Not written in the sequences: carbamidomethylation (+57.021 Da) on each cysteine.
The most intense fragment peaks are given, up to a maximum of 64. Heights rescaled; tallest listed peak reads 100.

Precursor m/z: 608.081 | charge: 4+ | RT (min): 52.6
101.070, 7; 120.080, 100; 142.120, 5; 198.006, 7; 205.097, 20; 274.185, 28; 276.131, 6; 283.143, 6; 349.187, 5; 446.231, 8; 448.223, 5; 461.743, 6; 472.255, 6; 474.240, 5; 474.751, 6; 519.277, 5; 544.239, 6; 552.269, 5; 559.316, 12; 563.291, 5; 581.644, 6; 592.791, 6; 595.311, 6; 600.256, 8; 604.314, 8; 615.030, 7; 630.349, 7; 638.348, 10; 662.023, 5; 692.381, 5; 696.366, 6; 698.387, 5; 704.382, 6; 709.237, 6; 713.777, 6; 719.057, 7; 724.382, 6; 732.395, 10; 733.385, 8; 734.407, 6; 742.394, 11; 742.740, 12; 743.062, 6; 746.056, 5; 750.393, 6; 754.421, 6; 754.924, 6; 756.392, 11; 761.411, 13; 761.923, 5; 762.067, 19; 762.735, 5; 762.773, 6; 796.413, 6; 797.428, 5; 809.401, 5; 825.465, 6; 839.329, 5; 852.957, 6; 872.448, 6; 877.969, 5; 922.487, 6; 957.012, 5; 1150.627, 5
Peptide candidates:
1. FGAQLAHIQALISGIEAQLGDVR with a sodium ion in place of a proton (+21.982 Da) (unlocalised) | high, 90%
Protein: Keratin, type I cytoskeletal 19 (KRT19, P08727)
What each peak is:
ion	m/z
y2	274.185
y4	446.231
y5	559.316
y14^2	732.395
y15^2	796.413
y16^2	852.957
y18^2	957.012
y18^3	638.348
y21^3	742.394
y22^3	761.411
b2	205.097
b3	276.131
b10^2	519.277
b11	1150.627
b14^2	704.382
b9-H2O^2	474.751
immonium Q	101.070
immonium F	120.080

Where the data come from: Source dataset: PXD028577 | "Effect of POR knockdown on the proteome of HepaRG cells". The sample was obtained from Homo sapiens. Recorded for this sample: strain: HepaRG; material: differentiated HepaRG cells; genotype: vector control. Proteins were digested with trypsin. Tandem mass spectra were obtained on 6550 iFunnel Q-TOF LC/MS.